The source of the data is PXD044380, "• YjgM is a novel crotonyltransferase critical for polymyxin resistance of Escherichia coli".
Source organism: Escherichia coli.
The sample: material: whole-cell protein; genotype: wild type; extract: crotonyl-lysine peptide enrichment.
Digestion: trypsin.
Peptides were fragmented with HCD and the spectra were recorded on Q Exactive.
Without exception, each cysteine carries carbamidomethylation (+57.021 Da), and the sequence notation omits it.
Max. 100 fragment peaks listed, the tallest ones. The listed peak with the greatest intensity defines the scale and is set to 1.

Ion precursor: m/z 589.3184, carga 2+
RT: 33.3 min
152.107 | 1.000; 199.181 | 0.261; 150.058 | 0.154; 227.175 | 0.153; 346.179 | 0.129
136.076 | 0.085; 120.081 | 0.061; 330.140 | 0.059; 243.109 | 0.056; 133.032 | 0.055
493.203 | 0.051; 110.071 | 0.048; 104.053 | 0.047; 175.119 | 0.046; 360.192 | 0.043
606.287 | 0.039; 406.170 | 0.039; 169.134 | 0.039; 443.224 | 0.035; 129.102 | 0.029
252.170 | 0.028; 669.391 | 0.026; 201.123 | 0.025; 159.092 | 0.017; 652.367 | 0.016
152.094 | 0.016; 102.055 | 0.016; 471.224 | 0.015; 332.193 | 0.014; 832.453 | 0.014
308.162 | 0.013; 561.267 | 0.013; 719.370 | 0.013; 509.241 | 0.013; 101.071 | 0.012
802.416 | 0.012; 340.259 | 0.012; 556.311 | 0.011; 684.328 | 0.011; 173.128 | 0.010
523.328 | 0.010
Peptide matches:
  LILSNQYK[+68.0262]M (confidence 90%)
PTMs: crotonylation on K8; Monoisotopic mass: 1176.6213 Da; Cleavages seen: 5 of 8; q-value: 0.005; Protein match: UPF0304 protein YfbU (yfbU, Q8XCV1); Position in protein: 9-17; Neutral mass: 1176.622 Da
Peak identities:
150.058: y(1)
346.179: y(2)
509.241: y(3)
227.175: b(2)
340.259: b(3)
669.391: b(6)
832.453: b(7)
523.328: b(5)-H2O
652.367: b(6)-NH3
199.181: a(2)
330.140: internal-SNQ
406.170: internal-NQY
443.224: internal-LSNQ
493.203: internal-SNQY
101.071: Imm-Q
104.053: Imm-M
136.076: Imm-Y